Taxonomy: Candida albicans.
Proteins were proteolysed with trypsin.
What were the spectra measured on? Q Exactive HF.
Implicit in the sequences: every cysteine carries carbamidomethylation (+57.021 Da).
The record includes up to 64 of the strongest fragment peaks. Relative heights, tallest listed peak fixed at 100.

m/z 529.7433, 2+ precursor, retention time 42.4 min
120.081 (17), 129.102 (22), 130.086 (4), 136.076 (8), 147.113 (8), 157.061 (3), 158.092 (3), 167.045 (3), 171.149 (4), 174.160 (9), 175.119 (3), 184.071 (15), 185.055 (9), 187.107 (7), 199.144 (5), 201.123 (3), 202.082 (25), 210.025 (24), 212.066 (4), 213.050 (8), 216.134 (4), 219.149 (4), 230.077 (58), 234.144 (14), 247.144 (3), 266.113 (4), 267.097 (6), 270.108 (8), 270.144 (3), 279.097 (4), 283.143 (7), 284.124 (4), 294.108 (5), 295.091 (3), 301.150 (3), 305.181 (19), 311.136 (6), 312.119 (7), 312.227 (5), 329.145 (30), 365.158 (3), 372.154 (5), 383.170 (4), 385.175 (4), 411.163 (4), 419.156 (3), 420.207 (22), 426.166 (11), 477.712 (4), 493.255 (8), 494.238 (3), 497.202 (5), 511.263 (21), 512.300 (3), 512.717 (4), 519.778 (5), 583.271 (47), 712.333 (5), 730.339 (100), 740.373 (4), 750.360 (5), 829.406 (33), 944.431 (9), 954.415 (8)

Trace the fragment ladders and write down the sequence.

The precursor ion at m/z 529.7433 carries charge 2+, so its neutral mass is 1057.472 Da.

Take water plus a proton (19.018) as the start and read the y series from the C-terminus:
y1 147.113: +128.095 = K
y2 234.144: +87.031 = S
y3 305.181: +71.037 = A
y4 420.207: +115.026 = D
y5 583.271: +163.064 = Y
y6 730.339: +147.068 = F
y7 829.406: +99.067 = V
y8 944.431: +115.025 = D
How far from the last y ion to MH+? 114.05 = N

From a start of one proton (1.007), the b ions read from the N-terminal end:
b2 230.077: +229.070 = a gap, perhaps D + N
b3 329.145: +99.068 = V

This spectrum was matched to NDVFYDASK, which has a computed mass of 1057.472 Da.

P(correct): 0.99
Labelled peaks: 730.339 [y6]; 230.077 [b2]; 583.271 [y5]; 829.406 [y7]; 329.145 [b3]; 202.082 [a2]; 129.102 [y1-H2O]; 420.207 [y4]; 305.181 [y3]; 120.081 [imm. F]; 234.144 [y2]; 426.166 [int(FYD)]; 944.431 [y8]; 147.113 [y1]; 136.076 [imm. Y]; 213.050 [b2-NH3]; 312.119 [b3-NH3]; 311.136 [b3-H2O]; 712.333 [y6-H2O]; 497.202 [int(FYDA)]; 212.066 [b2-H2O]; 279.097 [int(YD)]; 216.134 [y2-H2O]; 130.086 [y1-NH3]; 219.149 [int(VF-CO)]; 247.144 [int(VF)]; 301.150 [a3]